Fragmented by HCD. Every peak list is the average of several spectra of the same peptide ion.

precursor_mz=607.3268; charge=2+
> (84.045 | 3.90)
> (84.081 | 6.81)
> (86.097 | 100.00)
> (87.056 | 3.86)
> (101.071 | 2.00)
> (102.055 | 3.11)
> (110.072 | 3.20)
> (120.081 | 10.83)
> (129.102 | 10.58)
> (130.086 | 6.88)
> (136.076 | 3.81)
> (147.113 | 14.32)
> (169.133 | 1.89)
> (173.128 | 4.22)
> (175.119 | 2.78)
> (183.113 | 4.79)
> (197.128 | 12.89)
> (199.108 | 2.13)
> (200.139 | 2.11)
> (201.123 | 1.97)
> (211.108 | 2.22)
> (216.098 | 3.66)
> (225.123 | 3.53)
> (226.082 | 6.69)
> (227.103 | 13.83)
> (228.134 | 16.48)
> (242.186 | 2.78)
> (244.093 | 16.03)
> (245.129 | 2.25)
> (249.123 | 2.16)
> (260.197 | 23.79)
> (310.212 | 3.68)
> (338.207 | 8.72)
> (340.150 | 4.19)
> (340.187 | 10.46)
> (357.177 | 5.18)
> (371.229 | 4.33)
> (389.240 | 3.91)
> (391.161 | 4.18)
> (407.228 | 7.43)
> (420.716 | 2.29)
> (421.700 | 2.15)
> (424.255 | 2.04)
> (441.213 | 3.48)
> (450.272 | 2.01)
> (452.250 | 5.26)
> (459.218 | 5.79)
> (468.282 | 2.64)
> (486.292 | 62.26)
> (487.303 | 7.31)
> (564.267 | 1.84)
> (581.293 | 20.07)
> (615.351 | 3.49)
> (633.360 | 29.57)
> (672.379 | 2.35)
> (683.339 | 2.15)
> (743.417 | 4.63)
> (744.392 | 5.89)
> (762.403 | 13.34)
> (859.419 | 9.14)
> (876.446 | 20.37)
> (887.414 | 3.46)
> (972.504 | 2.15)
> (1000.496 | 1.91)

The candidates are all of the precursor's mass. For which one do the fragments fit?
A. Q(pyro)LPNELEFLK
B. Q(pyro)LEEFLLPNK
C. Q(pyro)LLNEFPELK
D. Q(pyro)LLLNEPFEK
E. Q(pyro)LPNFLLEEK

Answer C: Q(pyro)LLNEFPELK. The counts of b and y ions that match are 3 for A, 2 for B, 11 for C, 4 for D and 2 for E.

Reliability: 99%
Peak annotations: 84.05 -> a1, 84.08 -> immonium K-NH3, 86.10 -> immonium L/I, 87.06 -> immonium N, 102.06 -> immonium E, 120.08 -> immonium F, 129.10 -> y1-H2O, 130.09 -> y1-NH3, 147.11 -> y1, 197.13 -> a2, 199.11 -> int PE-CO, 200.14 -> int LN-CO, 216.10 -> int NE-CO, 225.12 -> b2, 226.08 -> int NE-H2O, 227.10 -> int PE, 228.13 -> int LN, 242.19 -> y2-H2O, 244.09 -> int NE, 245.13 -> int FP, 260.20 -> y2, 310.21 -> a3, 338.21 -> b3, 340.19 -> int PEL, 357.18 -> int LNE, 371.23 -> y3-H2O, 389.24 -> y3, 391.16 -> int NEF, 424.26 -> a4, 452.25 -> b4, 468.28 -> y4-H2O, 486.29 -> y4, 487.30 -> y4 iso1, 564.27 -> b5-NH3, 581.29 -> b5, 615.35 -> y5-H2O, 633.36 -> y5, 744.39 -> y6-H2O, 762.40 -> y6, 859.42 -> y7-NH3, 876.45 -> y7, 972.50 -> y8-NH3